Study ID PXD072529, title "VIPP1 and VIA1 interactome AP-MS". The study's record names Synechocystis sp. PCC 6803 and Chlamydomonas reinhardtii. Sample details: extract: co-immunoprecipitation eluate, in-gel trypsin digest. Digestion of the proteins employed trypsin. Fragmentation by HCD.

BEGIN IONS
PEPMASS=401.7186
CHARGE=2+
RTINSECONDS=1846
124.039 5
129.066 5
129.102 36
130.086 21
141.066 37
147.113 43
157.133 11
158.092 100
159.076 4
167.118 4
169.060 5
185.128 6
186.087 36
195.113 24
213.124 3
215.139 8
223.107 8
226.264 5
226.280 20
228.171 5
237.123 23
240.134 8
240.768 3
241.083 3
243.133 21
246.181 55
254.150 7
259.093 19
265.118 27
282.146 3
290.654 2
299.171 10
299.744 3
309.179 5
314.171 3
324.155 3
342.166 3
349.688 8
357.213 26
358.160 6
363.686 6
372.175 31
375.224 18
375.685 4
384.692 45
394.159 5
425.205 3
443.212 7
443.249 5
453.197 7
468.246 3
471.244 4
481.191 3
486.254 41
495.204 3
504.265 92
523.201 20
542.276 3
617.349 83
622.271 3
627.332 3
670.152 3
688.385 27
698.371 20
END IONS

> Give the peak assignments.
147.113 (y(1) +K) | 246.181 (y(2) +V) | 375.224 (y(3) +E) | 504.265 (y(4) +E) | 617.349 (y(5) +L) | 309.179 (y(5)²⁺) | 688.385 (y(6) +A) | 186.087 (b(2) +NA) | 299.171 (b(3) +L) | 129.102 (y(1)-H2O) | 130.086 (y(1)-NH3) | 228.171 (y(2)-H2O) | 357.213 (y(3)-H2O) | 486.254 (y(4)-H2O) | 169.060 (b(2)-NH3) | 282.146 (b(3)-NH3) | 158.092 (a(2)) | 157.133 (internal AL-CO) | 185.128 (internal AL) | 215.139 (internal LE-CO) | 241.083 (internal EE-H2O) | 243.133 (internal LE) | 259.093 (internal EE) | 314.171 (internal ALE) | 358.160 (internal EEV) | 372.175 (internal LEE) | 443.212 (internal ALEE) | 471.244 (internal LEEV)

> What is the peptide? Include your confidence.
NALEEVK (prob. 0.99)

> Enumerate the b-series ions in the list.
b2 and b3.

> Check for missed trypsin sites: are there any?
Count: 0.

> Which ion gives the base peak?
Identity of m/z 158.092: a(2) - the first 2 residues (NA), charge 1+, minus CO.

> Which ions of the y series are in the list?
y1, y2, y3, y4, y5 and y6.